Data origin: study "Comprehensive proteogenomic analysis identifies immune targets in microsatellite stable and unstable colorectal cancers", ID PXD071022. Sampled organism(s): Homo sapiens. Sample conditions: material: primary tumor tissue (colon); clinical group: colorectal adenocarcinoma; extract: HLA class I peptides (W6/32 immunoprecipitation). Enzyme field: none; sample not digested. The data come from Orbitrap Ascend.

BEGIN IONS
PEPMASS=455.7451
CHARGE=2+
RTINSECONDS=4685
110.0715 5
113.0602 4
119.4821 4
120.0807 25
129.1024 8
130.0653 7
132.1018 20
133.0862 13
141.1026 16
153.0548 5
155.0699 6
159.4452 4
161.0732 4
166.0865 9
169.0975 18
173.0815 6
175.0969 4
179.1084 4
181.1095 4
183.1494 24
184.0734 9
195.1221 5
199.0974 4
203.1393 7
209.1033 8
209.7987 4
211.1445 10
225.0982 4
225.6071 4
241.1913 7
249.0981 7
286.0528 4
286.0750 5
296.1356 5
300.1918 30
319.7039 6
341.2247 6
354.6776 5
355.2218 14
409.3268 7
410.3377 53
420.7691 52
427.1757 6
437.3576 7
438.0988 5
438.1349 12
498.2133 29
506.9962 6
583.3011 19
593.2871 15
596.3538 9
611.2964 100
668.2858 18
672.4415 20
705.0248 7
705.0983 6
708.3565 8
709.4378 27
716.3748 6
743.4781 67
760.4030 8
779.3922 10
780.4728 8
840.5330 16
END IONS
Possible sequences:
#1 AHSMALPAL, probability 99%
Modifications: none; Calculated mass: 909.4742 Da; Error: +1.6 ppm; Matched intensity: 32%; Backbone bonds with an ion: 7 of 8; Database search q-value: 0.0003; From protein: Cytokine receptor common subunit beta (CSF2RB, P32927); Protein positions: 394-402; Protein's organism: Homo sapiens; Order taken from the database: A1-H2
Fragment matches: 611.2964: b6, 300.1918: y3, 498.2133: b5, 132.1018: y1, 583.3011: a6, 593.2871: b6-H2O, 779.3922: b8, 209.1033: b2, 708.3565: b7, 203.1393: y2, 427.1757: b4, 296.1356: b3, 354.6776: b7^2, 110.0715: imm H, 181.1095: a2